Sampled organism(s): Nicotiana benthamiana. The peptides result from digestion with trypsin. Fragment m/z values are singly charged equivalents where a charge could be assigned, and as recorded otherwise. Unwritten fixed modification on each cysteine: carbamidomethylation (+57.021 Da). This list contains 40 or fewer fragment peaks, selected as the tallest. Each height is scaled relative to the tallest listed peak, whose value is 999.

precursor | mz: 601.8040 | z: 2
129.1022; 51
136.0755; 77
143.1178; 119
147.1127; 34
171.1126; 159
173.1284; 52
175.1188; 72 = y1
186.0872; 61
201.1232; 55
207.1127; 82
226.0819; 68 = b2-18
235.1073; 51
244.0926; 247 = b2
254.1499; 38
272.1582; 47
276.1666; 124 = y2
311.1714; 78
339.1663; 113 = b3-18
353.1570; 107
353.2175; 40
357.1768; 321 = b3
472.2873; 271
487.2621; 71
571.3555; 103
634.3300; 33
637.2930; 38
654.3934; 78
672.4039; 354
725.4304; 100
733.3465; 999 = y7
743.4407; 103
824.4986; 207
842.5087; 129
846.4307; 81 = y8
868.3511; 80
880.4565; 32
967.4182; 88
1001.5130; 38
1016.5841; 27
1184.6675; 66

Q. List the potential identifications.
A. ENLIPSTGDTR
How sure: 99%

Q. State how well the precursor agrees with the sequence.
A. That is an error of -0.4 ppm, since the calculated m/z is 601.8042.